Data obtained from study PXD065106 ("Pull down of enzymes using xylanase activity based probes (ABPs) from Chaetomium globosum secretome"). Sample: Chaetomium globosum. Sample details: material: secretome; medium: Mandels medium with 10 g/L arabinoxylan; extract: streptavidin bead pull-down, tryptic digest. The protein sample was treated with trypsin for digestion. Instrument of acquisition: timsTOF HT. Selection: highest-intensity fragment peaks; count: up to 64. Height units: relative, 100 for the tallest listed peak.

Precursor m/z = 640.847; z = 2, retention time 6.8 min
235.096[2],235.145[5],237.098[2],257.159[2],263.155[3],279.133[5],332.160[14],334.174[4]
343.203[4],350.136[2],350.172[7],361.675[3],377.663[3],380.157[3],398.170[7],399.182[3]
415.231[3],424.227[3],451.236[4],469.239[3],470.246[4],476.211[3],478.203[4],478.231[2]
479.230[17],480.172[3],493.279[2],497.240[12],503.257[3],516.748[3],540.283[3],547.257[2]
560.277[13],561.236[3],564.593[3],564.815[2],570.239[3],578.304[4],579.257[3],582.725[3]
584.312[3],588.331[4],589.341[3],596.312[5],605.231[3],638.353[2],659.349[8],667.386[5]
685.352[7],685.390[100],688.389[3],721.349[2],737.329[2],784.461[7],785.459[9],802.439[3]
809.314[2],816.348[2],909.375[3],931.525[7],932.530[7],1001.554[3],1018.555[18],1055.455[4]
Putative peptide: VYSFVPPSGTVK - probable
Modifications: none; Formula: C61H93N13O17; Monoisotopic mass: 1279.6812 Da; Bond coverage: 5 of 11; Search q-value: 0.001; Neutral mass: 1279.679 Da
Peaks accounted for:
235.096[2] = unknown,235.145[5] = a2,237.098[2] = unknown,257.159[2] = unknown,263.155[3] = unknown,279.133[5] = unknown,332.160[14] = b3-H2O,334.174[4] = SFV internal
343.203[4] = y7^2+,350.136[2] = unknown,350.172[7] = b3,361.675[3] = unknown,377.663[3] = unknown,380.157[3] = unknown,398.170[7] = YSF internal,399.182[3] = unknown
415.231[3] = unknown,424.227[3] = unknown,451.236[4] = unknown,469.239[3] = unknown,470.246[4] = unknown,476.211[3] = unknown,478.203[4] = unknown,478.231[2] = unknown
479.230[17] = b4-H2O,480.172[3] = unknown,493.279[2] = unknown,497.240[12] = b4,503.257[3] = unknown,516.748[3] = unknown,540.283[3] = unknown,547.257[2] = unknown
560.277[13] = unknown,561.236[3] = unknown,564.593[3] = unknown,564.815[2] = unknown,570.239[3] = unknown,578.304[4] = b5-H2O,579.257[3] = unknown,582.725[3] = unknown
584.312[3] = unknown,588.331[4] = y6,589.341[3] = unknown,596.312[5] = b5,605.231[3] = unknown,638.353[2] = unknown,659.349[8] = unknown,667.386[5] = y7-H2O
685.352[7] = unknown,685.390[100] = y7,688.389[3] = unknown,721.349[2] = unknown,737.329[2] = unknown,784.461[7] = y8,785.459[9] = unknown,802.439[3] = unknown
809.314[2] = unknown,816.348[2] = unknown,909.375[3] = unknown,931.525[7] = y9,932.530[7] = y9 iso1,1001.554[3] = unknown,1018.555[18] = y10,1055.455[4] = unknown